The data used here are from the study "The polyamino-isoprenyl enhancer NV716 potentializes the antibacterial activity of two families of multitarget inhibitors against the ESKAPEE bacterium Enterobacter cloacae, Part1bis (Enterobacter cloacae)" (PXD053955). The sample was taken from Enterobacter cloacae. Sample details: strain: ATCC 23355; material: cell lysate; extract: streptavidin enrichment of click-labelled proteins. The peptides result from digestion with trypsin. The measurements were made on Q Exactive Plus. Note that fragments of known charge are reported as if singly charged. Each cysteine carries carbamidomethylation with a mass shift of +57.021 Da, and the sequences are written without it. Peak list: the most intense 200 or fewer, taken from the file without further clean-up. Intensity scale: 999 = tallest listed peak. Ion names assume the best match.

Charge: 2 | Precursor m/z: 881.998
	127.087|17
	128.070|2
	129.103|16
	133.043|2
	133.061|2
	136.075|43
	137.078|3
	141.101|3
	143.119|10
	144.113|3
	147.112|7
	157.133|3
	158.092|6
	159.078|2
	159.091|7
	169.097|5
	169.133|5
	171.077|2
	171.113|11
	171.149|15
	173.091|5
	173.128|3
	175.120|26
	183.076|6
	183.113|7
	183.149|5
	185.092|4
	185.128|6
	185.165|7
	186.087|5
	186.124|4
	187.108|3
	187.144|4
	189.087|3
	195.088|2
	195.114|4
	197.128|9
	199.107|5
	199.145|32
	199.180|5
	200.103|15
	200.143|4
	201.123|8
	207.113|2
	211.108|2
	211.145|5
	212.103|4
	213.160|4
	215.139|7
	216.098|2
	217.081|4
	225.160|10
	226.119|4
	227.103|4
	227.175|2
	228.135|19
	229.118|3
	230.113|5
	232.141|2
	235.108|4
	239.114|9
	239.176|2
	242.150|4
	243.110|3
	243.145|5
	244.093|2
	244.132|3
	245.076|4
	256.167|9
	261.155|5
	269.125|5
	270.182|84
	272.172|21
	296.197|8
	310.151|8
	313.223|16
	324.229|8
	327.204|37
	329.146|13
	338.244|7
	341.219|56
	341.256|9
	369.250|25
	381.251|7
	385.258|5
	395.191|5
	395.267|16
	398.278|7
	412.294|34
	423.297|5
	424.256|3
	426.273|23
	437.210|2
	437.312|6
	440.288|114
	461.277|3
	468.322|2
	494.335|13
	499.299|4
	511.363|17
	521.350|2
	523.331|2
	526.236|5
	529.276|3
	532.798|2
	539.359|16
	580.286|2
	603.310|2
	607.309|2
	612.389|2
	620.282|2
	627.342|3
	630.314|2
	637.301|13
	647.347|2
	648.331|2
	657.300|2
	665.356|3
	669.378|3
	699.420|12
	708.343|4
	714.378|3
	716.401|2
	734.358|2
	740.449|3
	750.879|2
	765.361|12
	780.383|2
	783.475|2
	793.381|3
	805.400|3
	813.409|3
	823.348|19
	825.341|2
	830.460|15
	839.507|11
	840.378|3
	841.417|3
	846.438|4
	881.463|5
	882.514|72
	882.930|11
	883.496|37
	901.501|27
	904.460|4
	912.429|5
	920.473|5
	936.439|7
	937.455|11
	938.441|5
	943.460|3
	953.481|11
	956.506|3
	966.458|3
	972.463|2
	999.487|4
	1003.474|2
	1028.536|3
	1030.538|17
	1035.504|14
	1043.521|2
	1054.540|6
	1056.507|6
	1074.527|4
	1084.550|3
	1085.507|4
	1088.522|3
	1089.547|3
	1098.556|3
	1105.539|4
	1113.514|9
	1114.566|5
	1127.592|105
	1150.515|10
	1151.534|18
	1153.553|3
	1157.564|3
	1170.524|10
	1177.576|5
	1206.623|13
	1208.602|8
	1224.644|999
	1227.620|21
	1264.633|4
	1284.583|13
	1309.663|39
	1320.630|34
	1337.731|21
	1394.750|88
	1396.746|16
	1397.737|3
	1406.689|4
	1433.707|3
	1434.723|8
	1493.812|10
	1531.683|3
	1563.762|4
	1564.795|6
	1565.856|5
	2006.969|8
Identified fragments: {"175.120": "y1", "272.172": "y2", "385.258": "y3", "499.299": "y4", "612.389": "y5", "699.420": "y6", "830.460": "y7", "901.501": "y8", "1030.538": "y9", "1127.592": "y10", "1224.644": "y11", "1337.731": "y12", "1394.750": "y13", "1493.812": "y14", "199.145": "b2", "270.182": "b3", "369.250": "b4", "426.273": "b5", "539.359": "b6", "158.092": "y1-17", "521.350": "b6-18", "171.149": "a2", "341.256": "a4", "398.278": "a5", "511.363": "a6", "143.119": "internal VA-28", "171.113": "internal VA", "173.128": "internal SL-28", "183.113": "internal SL-18", "183.149": "internal LP-28", "195.114": "internal PP", "199.107": "internal PE-28", "200.143": "internal LN-28", "201.123": "internal SL", "211.145": "internal LP", "227.103": "internal PE", "228.135": "internal LN", "327.204": "internal VAVG", "341.219": "internal LNI", "395.191": "internal PPEA", "526.236": "internal PPEAM"}
Proposed sequence: VVAVGLPPEAMSLNIPR
Est. probability: 99%
Modified residues: none
Bonds covered: 15 of 16
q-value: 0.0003
Protein's organism: Enterobacter cloacae
Measured neutral mass: 1761.981 Da
Residues the ladder does not order: none